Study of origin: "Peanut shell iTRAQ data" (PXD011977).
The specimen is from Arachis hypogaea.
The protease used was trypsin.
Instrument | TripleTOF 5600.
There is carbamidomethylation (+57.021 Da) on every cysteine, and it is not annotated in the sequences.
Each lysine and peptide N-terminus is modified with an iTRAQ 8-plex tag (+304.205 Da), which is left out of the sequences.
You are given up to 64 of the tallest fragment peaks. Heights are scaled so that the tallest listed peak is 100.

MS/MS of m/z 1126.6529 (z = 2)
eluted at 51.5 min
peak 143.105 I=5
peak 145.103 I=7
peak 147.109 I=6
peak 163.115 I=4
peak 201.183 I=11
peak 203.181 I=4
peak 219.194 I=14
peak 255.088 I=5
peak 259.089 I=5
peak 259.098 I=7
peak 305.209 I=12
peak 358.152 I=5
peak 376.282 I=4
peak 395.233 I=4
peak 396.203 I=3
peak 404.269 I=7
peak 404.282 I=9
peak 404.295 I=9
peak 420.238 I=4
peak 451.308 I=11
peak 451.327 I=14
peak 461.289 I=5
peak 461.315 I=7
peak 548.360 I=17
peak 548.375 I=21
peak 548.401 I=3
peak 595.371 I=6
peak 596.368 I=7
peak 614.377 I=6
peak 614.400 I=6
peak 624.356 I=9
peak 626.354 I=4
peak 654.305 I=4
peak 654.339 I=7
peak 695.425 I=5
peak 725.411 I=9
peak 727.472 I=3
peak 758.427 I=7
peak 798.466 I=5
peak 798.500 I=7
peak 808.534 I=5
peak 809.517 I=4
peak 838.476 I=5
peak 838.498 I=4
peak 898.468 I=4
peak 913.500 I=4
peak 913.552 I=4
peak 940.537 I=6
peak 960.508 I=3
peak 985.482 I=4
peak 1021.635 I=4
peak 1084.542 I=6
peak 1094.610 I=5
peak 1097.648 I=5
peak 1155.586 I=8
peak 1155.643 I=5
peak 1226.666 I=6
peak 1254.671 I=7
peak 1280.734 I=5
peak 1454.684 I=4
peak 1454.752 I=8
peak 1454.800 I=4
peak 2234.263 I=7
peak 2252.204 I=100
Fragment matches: {"451.327": "y1", "614.377": "y2", "727.472": "y3", "798.500": "y4", "1097.648": "y7", "404.282": "b1", "624.356": "b3", "725.411": "b4", "838.498": "b5", "1155.643": "b8", "1226.666": "b9", "1454.752": "b11", "376.282": "a1", "596.368": "a3"}
Candidates, best first:
#1 VGYTITTDALDALYK, probability 0.99
Intensity explained: 19%
Backbone bonds with an ion: 10 of 14
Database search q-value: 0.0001
Neutral mass: 2251.291 Da